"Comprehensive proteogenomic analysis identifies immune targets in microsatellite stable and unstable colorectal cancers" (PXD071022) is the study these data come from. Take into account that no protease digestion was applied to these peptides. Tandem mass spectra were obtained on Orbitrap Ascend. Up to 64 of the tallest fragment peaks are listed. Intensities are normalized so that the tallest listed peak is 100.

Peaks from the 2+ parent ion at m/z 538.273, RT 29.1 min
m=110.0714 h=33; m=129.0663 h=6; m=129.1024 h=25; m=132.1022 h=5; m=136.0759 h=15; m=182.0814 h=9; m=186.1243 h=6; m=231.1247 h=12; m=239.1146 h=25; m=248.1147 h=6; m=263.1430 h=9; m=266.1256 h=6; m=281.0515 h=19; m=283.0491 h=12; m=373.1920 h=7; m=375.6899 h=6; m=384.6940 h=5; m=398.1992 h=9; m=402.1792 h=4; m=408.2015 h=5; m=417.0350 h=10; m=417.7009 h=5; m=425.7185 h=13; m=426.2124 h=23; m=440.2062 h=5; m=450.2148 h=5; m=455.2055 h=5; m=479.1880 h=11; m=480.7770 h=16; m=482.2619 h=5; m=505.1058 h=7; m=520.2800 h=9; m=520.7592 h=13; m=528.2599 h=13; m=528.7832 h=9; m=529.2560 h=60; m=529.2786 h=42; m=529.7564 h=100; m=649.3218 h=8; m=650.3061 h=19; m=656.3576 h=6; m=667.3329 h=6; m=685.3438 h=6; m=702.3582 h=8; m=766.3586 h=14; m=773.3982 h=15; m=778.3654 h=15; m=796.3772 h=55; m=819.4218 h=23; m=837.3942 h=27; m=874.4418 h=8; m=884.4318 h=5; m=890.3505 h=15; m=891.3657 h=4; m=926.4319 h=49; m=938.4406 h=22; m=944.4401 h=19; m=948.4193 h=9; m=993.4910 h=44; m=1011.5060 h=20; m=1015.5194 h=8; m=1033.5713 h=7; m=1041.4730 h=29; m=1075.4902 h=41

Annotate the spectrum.
- y(1)+, 132.10
- y(2)+, 263.14
- y(4)+, 528.26
- y(5)+, 656.36
- y(6)+, 819.42
- b(5)+, 685.34
- b(7)+, 944.44
- y(3)-H2O+, 373.19
- b(2)-H2O+, 239.11
- b(3)-H2O+, 402.18
- b(5)-H2O+, 667.33
- b(6)-NH3+, 796.38
- b(6)-H2O++, 398.20
- b(7)-H2O+, 926.43
- precursor-NH3++, 529.76
- int HQ, 266.13
- immonium H, 110.07
- immonium Y, 136.08

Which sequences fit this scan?
QQYKHQML (confidence 99%)

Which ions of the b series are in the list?
b5 and b7.